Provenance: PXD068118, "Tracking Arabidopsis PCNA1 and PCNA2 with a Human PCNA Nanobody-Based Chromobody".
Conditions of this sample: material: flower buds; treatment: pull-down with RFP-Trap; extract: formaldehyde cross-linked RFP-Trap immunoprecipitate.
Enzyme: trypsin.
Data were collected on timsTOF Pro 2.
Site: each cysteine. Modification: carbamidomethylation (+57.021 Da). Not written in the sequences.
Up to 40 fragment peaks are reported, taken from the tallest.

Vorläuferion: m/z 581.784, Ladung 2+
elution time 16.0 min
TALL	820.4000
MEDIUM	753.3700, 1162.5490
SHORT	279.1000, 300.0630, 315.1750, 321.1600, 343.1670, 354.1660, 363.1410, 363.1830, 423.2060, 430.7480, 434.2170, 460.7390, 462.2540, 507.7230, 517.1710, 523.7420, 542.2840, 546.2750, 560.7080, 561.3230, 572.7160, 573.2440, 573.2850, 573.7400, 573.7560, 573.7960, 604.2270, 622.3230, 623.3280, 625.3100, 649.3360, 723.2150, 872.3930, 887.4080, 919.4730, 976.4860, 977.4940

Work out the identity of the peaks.
b4 at 343.1670, y3 at 363.1830, y4 at 462.2540, y5 at 561.3230, y8 at 820.4000, b10 at 887.4080, y9 at 919.4730, y10 at 976.4860, parent at 1162.5490

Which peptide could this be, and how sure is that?
N[+0.9840]AGVN[+0.9840]GSVVSEK (0.95)

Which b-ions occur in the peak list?
b4 and b10.

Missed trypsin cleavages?
No, none.